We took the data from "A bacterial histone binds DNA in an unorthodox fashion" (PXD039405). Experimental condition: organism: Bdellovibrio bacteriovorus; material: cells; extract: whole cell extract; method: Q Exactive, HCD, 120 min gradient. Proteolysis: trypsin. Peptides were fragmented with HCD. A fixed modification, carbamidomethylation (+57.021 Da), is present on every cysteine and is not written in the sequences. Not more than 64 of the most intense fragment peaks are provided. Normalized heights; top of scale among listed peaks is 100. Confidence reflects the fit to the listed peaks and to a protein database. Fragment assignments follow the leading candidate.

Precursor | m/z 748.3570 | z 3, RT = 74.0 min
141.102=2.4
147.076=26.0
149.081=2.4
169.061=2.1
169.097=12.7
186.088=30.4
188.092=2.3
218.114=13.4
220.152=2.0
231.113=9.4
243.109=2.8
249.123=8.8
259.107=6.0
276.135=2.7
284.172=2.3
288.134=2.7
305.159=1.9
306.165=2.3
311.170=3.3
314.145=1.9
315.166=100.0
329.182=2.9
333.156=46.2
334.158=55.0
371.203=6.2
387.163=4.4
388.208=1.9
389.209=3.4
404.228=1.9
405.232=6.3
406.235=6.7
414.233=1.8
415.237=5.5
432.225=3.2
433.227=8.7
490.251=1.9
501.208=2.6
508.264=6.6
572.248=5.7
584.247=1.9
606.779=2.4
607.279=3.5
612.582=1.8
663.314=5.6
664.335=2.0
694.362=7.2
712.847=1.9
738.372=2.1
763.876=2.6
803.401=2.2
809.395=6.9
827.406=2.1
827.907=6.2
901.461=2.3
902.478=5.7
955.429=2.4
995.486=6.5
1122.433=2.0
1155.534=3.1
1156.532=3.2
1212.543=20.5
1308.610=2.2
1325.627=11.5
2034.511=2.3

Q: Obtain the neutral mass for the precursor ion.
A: By the relation M = (m/z − 1.00728) × 3, M is 2242.049 Da.

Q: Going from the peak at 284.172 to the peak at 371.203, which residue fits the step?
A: The separation is 87.031, consistent with serine (S) at residue mass 87.032.

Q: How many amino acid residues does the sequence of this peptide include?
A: 21 residues in total.

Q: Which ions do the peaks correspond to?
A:
mz,ion
284.172,y2 +HK
371.203,y3 +S
508.264,y4 +H
694.362,y6 +SV
809.395,y7 +D
995.486,y9 +SV
1155.534,y10 +C
1212.543,y11 +G
606.779,y11 2+
1325.627,y12 +I
663.314,y12 2+
712.847,y13 2+ +V
827.406,y16 2+ +GAT
490.251,y4-H2O
1308.610,y12-NH3
259.107,b2-H2O
387.163,b3-H2O
501.208,b4-H2O
572.248,b5-H2O
249.123,a2
243.109,int NAG
314.145,int QNA
329.182,int GATV
607.279,y11 2+ isotope
1156.532,y10 isotope

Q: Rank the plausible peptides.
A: EFQNAGATVIGCSVDSVHSHK - very strong, 99%

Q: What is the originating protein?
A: Thioredoxin peroxidase (Bd3525, Q6MHL7, Bdellovibrio bacteriovorus), residues 61 to 81.

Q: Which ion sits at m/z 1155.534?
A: m/z 1155.534 is y10: the last 10 residues (CSVDSVHSHK), charge 1+.

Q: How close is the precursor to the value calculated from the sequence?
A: Calculated m/z 748.3552 implies an error of +2.4 ppm.